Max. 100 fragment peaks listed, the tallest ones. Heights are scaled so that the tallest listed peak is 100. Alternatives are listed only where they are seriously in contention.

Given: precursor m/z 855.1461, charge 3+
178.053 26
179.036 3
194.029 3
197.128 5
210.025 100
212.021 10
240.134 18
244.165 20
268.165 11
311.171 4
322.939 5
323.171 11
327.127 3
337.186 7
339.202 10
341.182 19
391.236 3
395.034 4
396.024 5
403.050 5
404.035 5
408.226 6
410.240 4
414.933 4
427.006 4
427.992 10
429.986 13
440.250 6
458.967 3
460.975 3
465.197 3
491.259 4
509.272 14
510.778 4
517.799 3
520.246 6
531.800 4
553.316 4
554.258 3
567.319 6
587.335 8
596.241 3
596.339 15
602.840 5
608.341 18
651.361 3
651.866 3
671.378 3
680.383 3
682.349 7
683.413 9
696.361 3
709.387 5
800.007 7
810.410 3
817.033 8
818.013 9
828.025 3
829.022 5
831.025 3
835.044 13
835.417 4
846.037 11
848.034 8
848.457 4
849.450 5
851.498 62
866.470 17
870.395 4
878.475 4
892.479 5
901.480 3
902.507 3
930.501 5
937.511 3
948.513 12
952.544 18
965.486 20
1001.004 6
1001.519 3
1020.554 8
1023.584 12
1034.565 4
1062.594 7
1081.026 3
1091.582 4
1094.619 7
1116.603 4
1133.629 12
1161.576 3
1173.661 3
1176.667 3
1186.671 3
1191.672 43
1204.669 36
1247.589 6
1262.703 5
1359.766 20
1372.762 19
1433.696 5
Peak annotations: [(244.165, "y2"), (683.413, "y7"), (851.498, "y9"), (952.544, "y10"), (1023.584, "y11"), (1094.619, "y12"), (1191.672, "y13"), (596.339, "y13^2+"), (1262.703, "y14"), (1359.766, "y15"), (680.383, "y15^2+"), (1020.554, "y23^2+"), (696.361, "b8"), (866.470, "b10"), (1062.594, "b12"), (531.800, "b12^2+"), (1133.629, "b13"), (567.319, "b13^2+"), (1204.669, "b14"), (602.840, "b14^2+"), (651.361, "b15^2+"), (1372.762, "b16"), (1173.661, "y13-H2O"), (587.335, "y13-H2O^2+"), (671.378, "y15-H2O^2+"), (848.457, "b10-H2O"), (849.450, "b10-NH3"), (1116.603, "b13-NH3"), (1176.667, "a14"), (240.134, "int AAP"), (268.165, "int VAP"), (311.171, "int AAPA"), (327.127, "int PGGD"), (337.186, "int APAP"), (339.202, "int APVA"), (341.182, "int PAAT"), (408.226, "int PAPAA"), (440.250, "int PTAAV"), (509.272, "int PAPAAT"), (651.866, "b15^2+ isotope")]
Putative peptide: LAKGPGGDVAPVAAPAPAATPAPTAAVPK
Probability correct: 0.99
Modifications: none | Formula: C116H191N31O34 | Monoisotopic mass: 2562.4170 Da | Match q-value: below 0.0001

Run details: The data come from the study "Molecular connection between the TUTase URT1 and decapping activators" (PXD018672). The sample was prepared from Arabidopsis thaliana. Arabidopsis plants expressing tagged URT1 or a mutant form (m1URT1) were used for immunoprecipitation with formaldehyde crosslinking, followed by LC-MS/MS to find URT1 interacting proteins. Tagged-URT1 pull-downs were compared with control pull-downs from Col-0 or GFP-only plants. Proteolytic enzyme: trypsin.